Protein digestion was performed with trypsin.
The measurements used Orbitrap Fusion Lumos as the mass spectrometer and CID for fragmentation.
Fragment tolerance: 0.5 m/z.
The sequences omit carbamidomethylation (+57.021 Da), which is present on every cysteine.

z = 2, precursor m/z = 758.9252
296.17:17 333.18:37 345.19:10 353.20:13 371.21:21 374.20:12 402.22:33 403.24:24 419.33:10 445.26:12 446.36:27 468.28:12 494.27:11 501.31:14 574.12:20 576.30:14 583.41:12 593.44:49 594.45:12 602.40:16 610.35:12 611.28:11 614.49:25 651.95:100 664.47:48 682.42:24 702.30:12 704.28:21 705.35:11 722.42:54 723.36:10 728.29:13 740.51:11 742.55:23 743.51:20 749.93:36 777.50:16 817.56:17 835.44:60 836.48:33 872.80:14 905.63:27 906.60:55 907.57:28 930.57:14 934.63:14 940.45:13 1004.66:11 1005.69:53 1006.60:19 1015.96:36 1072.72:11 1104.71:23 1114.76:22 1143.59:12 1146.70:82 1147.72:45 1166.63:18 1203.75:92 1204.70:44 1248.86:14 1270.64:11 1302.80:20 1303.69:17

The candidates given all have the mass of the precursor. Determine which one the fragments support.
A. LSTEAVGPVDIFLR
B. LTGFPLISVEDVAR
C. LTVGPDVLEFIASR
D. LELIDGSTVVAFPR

The answer is C, LTVGPDVLEFIASR.

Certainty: 99%
Assigned peaks:
ion	m/z
y12^2	651.95
y11	1203.75
y10	1146.70
y7	835.44
b9-H2O	906.60
y6	722.42
y5	593.44
b7-H2O	664.47
y10 isotope	1147.72
y11 isotope	1204.70
y3	333.18
precursor-H2O^2	749.93
y7 isotope	836.48
b9-H2O isotope	907.57
y4	446.36
b7	682.42
b4	371.21
y10^2	574.12
y12	1302.80
b11-H2O	1166.63
b3-H2O	296.17
y7-H2O	817.56
y12 isotope	1303.69
b8-H2O	777.50
y11^2	602.40
y8	934.63
b4-H2O	353.20
y5 isotope	594.45
b6	583.41
b5	468.28
y6 isotope	723.36